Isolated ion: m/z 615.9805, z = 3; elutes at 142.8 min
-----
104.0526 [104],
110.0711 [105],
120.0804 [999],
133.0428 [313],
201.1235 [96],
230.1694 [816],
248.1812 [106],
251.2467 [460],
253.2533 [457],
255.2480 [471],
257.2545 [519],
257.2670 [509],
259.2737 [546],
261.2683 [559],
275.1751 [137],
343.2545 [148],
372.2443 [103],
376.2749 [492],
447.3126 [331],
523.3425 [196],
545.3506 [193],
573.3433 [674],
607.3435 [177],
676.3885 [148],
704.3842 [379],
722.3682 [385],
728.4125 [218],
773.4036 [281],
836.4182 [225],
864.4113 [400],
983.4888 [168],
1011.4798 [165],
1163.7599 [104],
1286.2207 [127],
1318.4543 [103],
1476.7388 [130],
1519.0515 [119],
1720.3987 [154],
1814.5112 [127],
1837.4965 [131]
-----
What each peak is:
| m/z | ion |
|---|---|
| 120.0804 | immonium F |
| 230.1694 | cleaved tag |
| 573.3433 | b3 |
| 376.2749 | y1 |
| 864.4113 | b5 |
| 722.3682 | y4 |
| 704.3842 | b4 |
| 447.3126 | y2 |
| 133.0428 | immonium C(cam) |
| 836.4182 | a5 |
| 545.3506 | a3 |
| 607.3435 | y3 |
| 983.4888 | a6 |
| 1011.4798 | b6 |
| 343.2545 | b1 |
| 676.3885 | a4 |
| 104.0526 | immonium M |
Likeliest peptide: (+229.16)-LTEMC(+57.02)FIDC(+57.02)AK(+229.16)
ID confidence: near certain
Modifications: a TMT 6/10/11-plex tag on the N-terminus, carbamidomethylation on C5, carbamidomethylation on C9 and a TMT 6/10/11-plex tag on K11; Formula: C74[13C]8H134N16[15N]2O23S3; Precursor error: -2.4 ppm; Explained intensity: 52%; Bonds covered: 9 of 10; Protein's organism: Mytilus galloprovincialis

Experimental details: Source organism: Mytilus galloprovincialis. Recorded for this sample: material: oocytes; multiplexed conditions: seawater control, DMSO 1.5 M, ethylene glycol 1.5 M, each cryoprotectant with flash freezing or monitored slow freezing; fraction: 5. Digest: trypsin. Instrument of acquisition: LTQ Orbitrap Elite.